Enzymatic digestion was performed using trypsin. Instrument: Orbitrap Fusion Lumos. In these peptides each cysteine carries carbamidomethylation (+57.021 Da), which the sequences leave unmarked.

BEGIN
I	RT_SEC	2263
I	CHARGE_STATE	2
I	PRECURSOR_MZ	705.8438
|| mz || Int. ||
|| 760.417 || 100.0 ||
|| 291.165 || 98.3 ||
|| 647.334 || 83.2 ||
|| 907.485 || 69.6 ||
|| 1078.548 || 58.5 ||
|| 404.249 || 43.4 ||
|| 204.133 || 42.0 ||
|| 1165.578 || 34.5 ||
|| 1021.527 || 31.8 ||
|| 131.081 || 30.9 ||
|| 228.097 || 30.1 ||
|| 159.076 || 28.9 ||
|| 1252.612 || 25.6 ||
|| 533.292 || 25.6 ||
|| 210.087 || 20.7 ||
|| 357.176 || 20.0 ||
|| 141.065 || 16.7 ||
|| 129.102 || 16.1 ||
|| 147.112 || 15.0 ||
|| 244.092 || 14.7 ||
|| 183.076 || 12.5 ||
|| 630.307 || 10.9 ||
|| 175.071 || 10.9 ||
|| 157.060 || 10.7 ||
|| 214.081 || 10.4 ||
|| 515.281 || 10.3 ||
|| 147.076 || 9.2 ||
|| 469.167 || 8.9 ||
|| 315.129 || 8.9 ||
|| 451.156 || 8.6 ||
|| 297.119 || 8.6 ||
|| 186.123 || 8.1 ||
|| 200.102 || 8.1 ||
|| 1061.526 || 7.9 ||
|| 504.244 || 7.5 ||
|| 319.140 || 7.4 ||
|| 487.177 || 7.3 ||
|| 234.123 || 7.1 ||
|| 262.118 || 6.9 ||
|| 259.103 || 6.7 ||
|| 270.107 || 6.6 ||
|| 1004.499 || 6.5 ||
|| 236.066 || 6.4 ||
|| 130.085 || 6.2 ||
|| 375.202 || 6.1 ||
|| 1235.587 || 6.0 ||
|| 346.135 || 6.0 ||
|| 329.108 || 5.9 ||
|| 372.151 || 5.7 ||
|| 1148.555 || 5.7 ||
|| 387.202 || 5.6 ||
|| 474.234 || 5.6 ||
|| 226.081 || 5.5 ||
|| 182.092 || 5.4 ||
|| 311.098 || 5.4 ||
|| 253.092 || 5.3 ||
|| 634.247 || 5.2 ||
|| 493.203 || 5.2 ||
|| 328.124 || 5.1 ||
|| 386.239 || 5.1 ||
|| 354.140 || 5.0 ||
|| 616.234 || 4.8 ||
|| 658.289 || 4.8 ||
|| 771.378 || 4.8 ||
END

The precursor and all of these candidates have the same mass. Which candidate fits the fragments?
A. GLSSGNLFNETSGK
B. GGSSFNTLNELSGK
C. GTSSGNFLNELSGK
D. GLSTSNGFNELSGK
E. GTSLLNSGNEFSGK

C, sequence GTSSGNFLNELSGK. Matched b and y ions per candidate: 3 for A, 7 for B, 13 for C, 6 for D and 6 for E.

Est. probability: 99%
Assignments:
- y7, 760.417
- y3, 291.165
- y6, 647.334
- y8, 907.485
- y10, 1078.548
- y4, 404.249
- y2, 204.133
- y11, 1165.578
- y9, 1021.527
- a2, 131.081
- b3-H2O, 228.097
- b2, 159.076
- y12, 1252.612
- y5, 533.292
- internal LNE, 357.176
- b2-H2O, 141.065
- y1-H2O, 129.102
- y1, 147.112
- internal NE, 244.092
- y6-NH3, 630.307
- internal SS, 175.071
- internal SS-H2O, 157.060
- y5-H2O, 515.281
- internal SS-CO, 147.076
- b4-H2O, 315.129
- y2-H2O, 186.123
- y10-NH3, 1061.526
- internal FLNE, 504.244
- internal GNF, 319.140
- b6-NH3, 487.177
- internal NF-CO, 234.123
- internal NF, 262.118
- internal SGN, 259.103
- y9-NH3, 1004.499
- y1-NH3, 130.085
- internal NFL, 375.202
- y12-NH3, 1235.587
- internal SSGN, 346.135
- b5-H2O, 372.151
- y11-NH3, 1148.555
- internal NE-H2O, 226.081
- b7-NH3, 634.247
- y4-H2O, 386.239